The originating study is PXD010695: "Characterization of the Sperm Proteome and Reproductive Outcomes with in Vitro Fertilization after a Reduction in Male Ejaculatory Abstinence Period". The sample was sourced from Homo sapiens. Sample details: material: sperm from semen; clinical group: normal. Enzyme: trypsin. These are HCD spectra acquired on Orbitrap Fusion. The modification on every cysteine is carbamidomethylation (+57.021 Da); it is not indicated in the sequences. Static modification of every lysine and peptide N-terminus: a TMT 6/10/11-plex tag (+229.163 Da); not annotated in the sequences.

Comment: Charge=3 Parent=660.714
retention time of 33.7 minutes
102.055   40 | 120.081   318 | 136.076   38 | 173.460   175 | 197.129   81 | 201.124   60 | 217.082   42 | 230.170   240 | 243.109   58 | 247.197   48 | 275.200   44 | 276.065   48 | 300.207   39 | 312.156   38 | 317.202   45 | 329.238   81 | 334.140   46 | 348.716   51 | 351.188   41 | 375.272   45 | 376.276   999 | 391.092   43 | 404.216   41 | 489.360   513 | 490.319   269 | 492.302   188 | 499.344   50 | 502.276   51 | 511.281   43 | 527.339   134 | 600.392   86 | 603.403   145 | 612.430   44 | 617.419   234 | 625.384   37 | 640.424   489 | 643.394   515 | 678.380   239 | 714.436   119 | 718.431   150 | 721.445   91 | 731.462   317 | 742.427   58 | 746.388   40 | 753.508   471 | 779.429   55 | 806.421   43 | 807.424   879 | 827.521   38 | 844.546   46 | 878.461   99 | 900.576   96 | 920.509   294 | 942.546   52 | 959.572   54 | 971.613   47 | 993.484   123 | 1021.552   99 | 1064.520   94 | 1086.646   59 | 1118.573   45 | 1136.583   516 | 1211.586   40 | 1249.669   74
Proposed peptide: VYWELTDLNQIK (secure)
Molecular formula: C87[13C]8H148N18[15N]2O25; Calculated mass: 1979.1134 Da; Explained intensity: 55%; Protein match: T-cell immunomodulatory protein (ITFG1, Q8TB96); Residues: 383-394; Organism: Homo sapiens; Precursor neutral mass: 1979.120 Da; Residues whose order the peaks leave open: none
Identified fragments:
376.276,y1
489.360,y2
617.419,y3
731.462,y4
844.546,y5
959.572,y6
329.238,b1
492.302,b2
678.380,b3
807.424,b4
920.509,b5
1021.552,b6
1136.583,b7
1249.669,b8
600.392,y3-NH3
714.436,y4-NH3
827.521,y5-NH3
942.546,y6-NH3
1118.573,b7-H2O
779.429,a4
217.082,internal TD
243.109,internal NQ
102.055,imm E
136.076,imm Y
230.170,tag ion